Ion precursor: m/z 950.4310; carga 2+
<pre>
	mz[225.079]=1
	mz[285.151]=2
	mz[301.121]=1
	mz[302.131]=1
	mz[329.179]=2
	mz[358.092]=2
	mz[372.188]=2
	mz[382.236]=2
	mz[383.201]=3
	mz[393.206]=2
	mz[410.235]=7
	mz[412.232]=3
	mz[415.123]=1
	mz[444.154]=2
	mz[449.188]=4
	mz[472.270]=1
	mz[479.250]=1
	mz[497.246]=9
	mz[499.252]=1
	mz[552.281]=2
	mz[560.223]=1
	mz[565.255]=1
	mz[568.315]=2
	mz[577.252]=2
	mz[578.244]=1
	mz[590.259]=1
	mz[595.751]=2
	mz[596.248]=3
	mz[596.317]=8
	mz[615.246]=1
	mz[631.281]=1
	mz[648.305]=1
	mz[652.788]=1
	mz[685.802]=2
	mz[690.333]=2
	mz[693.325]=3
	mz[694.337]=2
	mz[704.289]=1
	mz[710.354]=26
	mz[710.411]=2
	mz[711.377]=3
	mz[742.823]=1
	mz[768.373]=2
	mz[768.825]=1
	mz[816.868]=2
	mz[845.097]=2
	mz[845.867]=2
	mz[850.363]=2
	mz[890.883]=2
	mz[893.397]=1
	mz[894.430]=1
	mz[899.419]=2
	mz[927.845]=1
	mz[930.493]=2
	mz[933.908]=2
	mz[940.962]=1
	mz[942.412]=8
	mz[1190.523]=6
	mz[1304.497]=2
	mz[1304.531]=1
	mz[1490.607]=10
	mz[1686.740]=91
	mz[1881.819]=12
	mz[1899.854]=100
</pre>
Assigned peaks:
mz,ion
449.188,y3
577.252,y4
690.333,y5
850.363,y6
1190.523,y9
595.751,y9++
1304.531,y10
652.788,y10++
1490.607,y11
1686.740,y13
893.397,y14++
410.235,b4
596.317,b5
710.354,b6
560.223,y4-NH3
393.206,b4-NH3
693.325,b6-NH3
1899.854,precursor
497.246,int(PVWN)
596.248,y9++ 13C
Sequence: NVPVWNPENC(cam)IQC(cam)NR, 99%
Molecular formula: C79H122N26O25S2; Calculated monoisotopic mass: 1898.8516 Da; Intensity explained: 76%; Precursor neutral mass: 1898.847 Da

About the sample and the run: The peptides result from digestion with trypsin.